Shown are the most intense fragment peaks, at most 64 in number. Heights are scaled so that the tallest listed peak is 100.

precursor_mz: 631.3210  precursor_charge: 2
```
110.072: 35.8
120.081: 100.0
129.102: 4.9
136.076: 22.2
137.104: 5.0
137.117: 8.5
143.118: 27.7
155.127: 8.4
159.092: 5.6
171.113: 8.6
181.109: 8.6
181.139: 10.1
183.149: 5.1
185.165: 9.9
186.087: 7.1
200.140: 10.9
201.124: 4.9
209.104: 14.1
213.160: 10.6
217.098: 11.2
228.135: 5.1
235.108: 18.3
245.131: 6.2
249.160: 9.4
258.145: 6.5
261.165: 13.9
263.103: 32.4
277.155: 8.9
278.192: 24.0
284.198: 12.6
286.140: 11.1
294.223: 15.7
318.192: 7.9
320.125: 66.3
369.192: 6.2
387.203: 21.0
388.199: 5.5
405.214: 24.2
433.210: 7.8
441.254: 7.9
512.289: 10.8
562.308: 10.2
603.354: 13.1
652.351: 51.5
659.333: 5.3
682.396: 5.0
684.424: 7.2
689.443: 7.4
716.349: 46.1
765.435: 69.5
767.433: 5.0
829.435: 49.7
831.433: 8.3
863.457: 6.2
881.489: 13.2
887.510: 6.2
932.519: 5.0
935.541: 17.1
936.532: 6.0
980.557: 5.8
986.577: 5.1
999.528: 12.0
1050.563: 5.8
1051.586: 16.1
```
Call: FDGILGM[+15.9949]AYPR[+6.0201], high
Modified residues: oxidation on M7 and a heavy SILAC label on R11
Molecular formula: C51[13C]6H86N14O16S
Calculated mass: 1260.6268 Da
Intensity explained: 64%
Bond coverage: 9 of 10
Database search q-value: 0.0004
Organism: Homo sapiens
Order not shown by the fragments: F1-D2
Matched peaks:
```
110.072: 35.8 ?
120.081: 100.0 immonium F
129.102: 4.9 ?
136.076: 22.2 immonium Y
137.104: 5.0 ?
137.117: 8.5 ?
143.118: 27.7 internal GI-CO
155.127: 8.4 ?
159.092: 5.6 ?
171.113: 8.6 internal GI
181.109: 8.6 ?
181.139: 10.1 y1
183.149: 5.1 ?
185.165: 9.9 ?
186.087: 7.1 ?
200.140: 10.9 ?
201.124: 4.9 ?
209.104: 14.1 ?
213.160: 10.6 ?
217.098: 11.2 ?
228.135: 5.1 ?
235.108: 18.3 a2
245.131: 6.2 ?
249.160: 9.4 ?
258.145: 6.5 ?
261.165: 13.9 y2-NH3
263.103: 32.4 b2
277.155: 8.9 ?
278.192: 24.0 y2
284.198: 12.6 internal GIL
286.140: 11.1 internal DGI
294.223: 15.7 ?
318.192: 7.9 ?
320.125: 66.3 b3
369.192: 6.2 ?
387.203: 21.0 ?
388.199: 5.5 ?
405.214: 24.2 a4
433.210: 7.8 b4
441.254: 7.9 y3
512.289: 10.8 y4
562.308: 10.2 ?
603.354: 13.1 ?
652.351: 51.5 y6-CH4SO
659.333: 5.3 y5
682.396: 5.0 ?
684.424: 7.2 ?
689.443: 7.4 ?
716.349: 46.1 y6
765.435: 69.5 y7-CH4SO
767.433: 5.0 ?
829.435: 49.7 y7
831.433: 8.3 ?
863.457: 6.2 ?
881.489: 13.2 ?
887.510: 6.2 ?
932.519: 5.0 ?
935.541: 17.1 y9-CH4SO
936.532: 6.0 ?
980.557: 5.8 ?
986.577: 5.1 ?
999.528: 12.0 y9
1050.563: 5.8 y10-CH4SO
1051.586: 16.1 ?
```

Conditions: Species sampled: Homo sapiens. Sample conditions: strain: SNU-1; material: cells; health: stomach cancer; fraction: fraction 7. Protease for the digest: trypsin. For these measurements the instrument was Q Exactive and fragmentation was done by HCD.